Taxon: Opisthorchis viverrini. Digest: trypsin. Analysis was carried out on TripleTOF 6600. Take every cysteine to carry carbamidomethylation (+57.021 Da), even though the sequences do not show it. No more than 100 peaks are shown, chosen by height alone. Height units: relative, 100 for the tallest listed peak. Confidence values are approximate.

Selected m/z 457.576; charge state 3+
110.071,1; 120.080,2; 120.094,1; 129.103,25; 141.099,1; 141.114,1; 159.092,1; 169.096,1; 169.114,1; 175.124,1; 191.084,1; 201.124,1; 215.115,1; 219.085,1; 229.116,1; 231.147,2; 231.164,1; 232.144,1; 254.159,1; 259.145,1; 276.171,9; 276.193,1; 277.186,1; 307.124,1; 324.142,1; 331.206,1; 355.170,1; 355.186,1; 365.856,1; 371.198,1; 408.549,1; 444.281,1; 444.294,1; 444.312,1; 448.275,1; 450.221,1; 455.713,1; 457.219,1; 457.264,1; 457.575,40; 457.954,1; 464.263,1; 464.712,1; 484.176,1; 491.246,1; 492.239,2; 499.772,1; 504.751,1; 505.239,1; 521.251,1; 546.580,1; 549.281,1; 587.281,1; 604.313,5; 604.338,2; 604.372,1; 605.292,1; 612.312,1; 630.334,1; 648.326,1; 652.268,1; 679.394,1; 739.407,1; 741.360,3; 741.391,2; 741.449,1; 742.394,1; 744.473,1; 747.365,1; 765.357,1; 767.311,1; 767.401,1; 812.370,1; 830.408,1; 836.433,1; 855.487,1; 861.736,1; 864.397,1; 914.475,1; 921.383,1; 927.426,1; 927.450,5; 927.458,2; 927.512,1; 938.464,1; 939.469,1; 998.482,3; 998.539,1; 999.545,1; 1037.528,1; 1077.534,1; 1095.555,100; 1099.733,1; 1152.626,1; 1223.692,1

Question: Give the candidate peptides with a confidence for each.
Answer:
* FKPAWHCIVGR	near certain, 99%

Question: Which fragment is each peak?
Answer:
y2 232.144
y3 331.206
y4 444.294
y5 604.313
y6 741.391
y6++ 371.198
y7 927.458
y8 998.482
y9 1095.555
y9+++ 365.856
b2 276.171
b5 630.334
b6 767.401
b7 927.426
y2-NH3 215.115
y8-NH3++ 491.246
b2-NH3 259.145
b7-NH3++ 455.713
a6 739.407
precursor+++ 457.575
internal-PA 169.096
internal-WHC 484.176
internal-PAWH 492.239
internal-PAWHC 652.268
immonium H 110.071
immonium F 120.080
immonium W 159.092
y6 13C 742.394